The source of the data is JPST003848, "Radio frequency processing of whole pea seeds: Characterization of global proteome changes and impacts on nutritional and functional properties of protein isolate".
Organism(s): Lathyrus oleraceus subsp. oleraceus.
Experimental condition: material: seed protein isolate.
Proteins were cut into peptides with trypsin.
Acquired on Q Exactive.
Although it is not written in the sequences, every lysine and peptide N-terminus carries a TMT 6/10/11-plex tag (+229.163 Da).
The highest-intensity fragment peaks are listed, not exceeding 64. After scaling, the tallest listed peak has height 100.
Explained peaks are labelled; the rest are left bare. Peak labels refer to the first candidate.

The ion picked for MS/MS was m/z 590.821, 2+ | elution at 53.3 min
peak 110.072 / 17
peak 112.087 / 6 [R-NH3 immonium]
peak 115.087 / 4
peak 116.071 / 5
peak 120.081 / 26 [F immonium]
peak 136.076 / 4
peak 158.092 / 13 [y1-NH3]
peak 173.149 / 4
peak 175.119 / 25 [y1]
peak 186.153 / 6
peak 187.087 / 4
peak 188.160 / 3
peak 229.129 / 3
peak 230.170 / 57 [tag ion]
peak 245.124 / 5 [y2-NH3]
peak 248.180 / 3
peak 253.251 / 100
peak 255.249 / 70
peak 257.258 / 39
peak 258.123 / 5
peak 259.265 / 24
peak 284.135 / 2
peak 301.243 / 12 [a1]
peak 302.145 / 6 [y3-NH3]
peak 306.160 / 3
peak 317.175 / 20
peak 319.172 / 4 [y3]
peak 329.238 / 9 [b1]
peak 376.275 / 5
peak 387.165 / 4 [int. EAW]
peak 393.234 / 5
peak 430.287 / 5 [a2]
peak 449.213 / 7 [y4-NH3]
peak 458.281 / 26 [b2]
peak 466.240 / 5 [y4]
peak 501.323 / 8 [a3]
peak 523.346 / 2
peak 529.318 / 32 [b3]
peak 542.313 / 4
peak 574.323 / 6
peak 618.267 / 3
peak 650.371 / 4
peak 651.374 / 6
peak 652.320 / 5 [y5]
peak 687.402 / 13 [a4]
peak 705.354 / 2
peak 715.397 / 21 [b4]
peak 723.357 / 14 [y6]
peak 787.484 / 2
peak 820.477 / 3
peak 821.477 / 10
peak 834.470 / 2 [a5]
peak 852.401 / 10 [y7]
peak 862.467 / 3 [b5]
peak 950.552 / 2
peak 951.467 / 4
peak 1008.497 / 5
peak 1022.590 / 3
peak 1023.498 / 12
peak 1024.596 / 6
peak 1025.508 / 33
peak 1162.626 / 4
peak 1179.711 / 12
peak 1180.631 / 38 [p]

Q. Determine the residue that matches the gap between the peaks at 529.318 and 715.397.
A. Gap 186.079: tryptophan (W), residue mass 186.079.

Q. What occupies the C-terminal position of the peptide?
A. Arginine, written R.

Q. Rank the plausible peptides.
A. VEAWFGSR
Probability correct: 99%

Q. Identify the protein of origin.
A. 60S ribosomal protein L9 (KIW84_021939, A0A9D4Y9Y6, Pisum sativum), residues 59 to 66; number of other genes with the same peptide: 1.

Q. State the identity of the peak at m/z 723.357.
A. m/z 723.357 is assigned as y6, that is, the last 6 residues (AWFGSR), charge 1+.

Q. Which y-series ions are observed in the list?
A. y1, y3, y4, y5, y6 and y7.

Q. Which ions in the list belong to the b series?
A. b1, b2, b3, b4 and b5.